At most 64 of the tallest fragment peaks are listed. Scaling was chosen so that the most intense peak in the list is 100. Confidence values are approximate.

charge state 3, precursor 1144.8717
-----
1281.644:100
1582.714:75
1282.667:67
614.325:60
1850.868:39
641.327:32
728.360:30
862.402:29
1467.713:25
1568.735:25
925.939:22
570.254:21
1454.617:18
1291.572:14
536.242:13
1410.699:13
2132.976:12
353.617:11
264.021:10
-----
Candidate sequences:
1) AETHPPGTAPASSSYQPNATGEPGSQALNPNVER, 0.90
Elemental formula: C144H222N44O54
Mass error: -1.3 ppm
Share of listed intensity explained: 80%
Bond coverage: 11 of 33
From protein: Uncharacterized protein (ASPBRDRAFT_452865, A0A1L9US92)
Organism: Aspergillus brasiliensis
Neutral mass: 3431.593 Da
Residues the ladder does not order: A1-P5, P6-A9, P10-S14, P17-A19, P23-L28, P30-R34
Peak assignments: {"536.24": "b5", "614.33": "y5", "641.33": "y12^2+", "728.36": "y6", "862.40": "b9", "925.94": "y18^2+", "1281.64": "y12", "1291.57": "b14", "1410.70": "y13", "1454.62": "b15", "1467.71": "y14", "1568.74": "y15", "1582.71": "b16", "1850.87": "y18"}

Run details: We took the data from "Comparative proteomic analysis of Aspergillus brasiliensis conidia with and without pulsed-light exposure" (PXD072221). Organism of origin: Aspergillus brasiliensis CBS 101740. Sample conditions: strain: CBS 101740; material: conidia; treatment: pulsed light; dose: 1.24 J/cm2. Proteolysis was carried out with trypsin. The experiment used Q Exactive HF as its mass spectrometer.